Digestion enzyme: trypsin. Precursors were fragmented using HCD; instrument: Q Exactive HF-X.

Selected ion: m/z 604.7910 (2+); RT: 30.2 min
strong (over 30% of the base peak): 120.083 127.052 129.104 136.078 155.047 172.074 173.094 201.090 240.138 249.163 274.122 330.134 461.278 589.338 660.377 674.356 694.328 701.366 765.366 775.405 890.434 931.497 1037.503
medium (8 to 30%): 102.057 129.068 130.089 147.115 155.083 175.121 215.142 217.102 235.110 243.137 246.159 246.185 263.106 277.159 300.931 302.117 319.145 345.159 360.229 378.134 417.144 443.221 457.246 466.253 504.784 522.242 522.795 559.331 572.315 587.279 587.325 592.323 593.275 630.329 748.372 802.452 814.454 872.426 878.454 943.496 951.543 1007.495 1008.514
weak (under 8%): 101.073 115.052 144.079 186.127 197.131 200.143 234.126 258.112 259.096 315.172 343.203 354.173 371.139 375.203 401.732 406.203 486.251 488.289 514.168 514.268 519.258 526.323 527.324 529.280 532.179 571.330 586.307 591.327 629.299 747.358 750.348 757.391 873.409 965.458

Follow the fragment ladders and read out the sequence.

Neutral precursor mass: 1207.567 Da, from m/z 604.7910 at charge 2+.

y fragments, read from the C-terminus, starting with one water and one proton (19.018):
y1 147.115: +128.097 = K
y2 246.185: +99.070 = V
y3 360.229: +114.044 = N
y4 461.278: +101.049 = T
y5 589.338: +128.060 = Q
y6 660.377: +71.039 = A
y7 775.405: +115.028 = D
y8 890.434: +115.029 = D
y9 1037.503: +147.069 = F
How far from the last y ion to MH+? 171.07 = a gap that may be G + N (this step gives no order)

b series read N-terminus first; origin at a proton (1.007):
b2 172.074: +171.067 = a gap that may be G + N (this step gives no order)
b3 319.145: +147.071 = F

That gives [gap 171.067]FDDAQTNVK; these steps do not settle the rest.

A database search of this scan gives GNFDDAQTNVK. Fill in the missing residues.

GN weighs 171.064, for the gap of 171.067.
Whole peptide: calculated 1207.547 Da, measured 1207.567.

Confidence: very strong, 99%
Fragment annotation: 147.12 -> y1 | 246.19 -> y2 | 360.23 -> y3 | 461.28 -> y4 | 589.34 -> y5 | 660.38 -> y6 | 775.41 -> y7 | 890.43 -> y8 | 1037.50 -> y9 | 519.26 -> y9++ | 172.07 -> b2 | 319.15 -> b3 | 129.10 -> y1-H2O | 130.09 -> y1-NH3 | 343.20 -> y3-NH3 | 571.33 -> y5-H2O | 572.32 -> y5-NH3 | 757.39 -> y7-H2O | 872.43 -> y8-H2O | 873.41 -> y8-NH3 | 155.05 -> b2-NH3 | 302.12 -> b3-NH3 | 417.14 -> b4-NH3 | 532.18 -> b5-NH3 | 144.08 -> a2 | 315.17 -> TNV internal | 378.13 -> FDD internal | 101.07 -> imm(Q) | 120.08 -> imm(F)
Another precursor seems to contribute: YIEKDAALER, 2+, precursor 604.33. Ions: 175.12 -> y1 | 277.16 -> b2 | 406.20 -> b3 | 488.29 -> y4 | 559.33 -> y5 | 674.36 -> y6 | 802.45 -> y7 | 931.50 -> y8